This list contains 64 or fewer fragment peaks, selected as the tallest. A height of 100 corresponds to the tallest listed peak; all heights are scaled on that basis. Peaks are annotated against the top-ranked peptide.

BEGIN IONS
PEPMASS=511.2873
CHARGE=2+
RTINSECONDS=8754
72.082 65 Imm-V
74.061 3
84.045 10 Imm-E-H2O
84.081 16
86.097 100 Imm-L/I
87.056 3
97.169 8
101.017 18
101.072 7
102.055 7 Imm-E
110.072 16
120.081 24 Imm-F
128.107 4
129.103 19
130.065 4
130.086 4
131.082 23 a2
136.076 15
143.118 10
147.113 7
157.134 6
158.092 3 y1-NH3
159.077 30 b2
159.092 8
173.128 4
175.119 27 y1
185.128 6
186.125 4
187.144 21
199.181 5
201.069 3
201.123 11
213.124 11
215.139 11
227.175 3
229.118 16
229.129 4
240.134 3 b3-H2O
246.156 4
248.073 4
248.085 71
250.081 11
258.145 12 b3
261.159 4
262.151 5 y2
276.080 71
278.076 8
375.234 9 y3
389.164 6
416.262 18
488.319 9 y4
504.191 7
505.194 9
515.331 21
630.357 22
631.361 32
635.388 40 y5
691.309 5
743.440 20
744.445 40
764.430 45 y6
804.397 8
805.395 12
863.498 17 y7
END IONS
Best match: SAVEFLLSR
Confidence: 99%
Calculated mass: 1020.5604 Da | Precursor mass error: -0.3 ppm | Explained intensity: 41% | Bonds covered: 7 of 8 | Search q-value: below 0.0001 | Protein match: D12 (D12, Q9VLL1) | Species: Drosophila melanogaster | Measured neutral mass: 1020.560 Da

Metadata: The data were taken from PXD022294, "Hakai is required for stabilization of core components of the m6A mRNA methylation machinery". Organism(s): Drosophila melanogaster. Sample details: strain: S2R+; material: cells; genotype: control knockdown (lacZ dsRNA). The enzyme used for digestion was trypsin. Setup: Q Exactive Plus, HCD.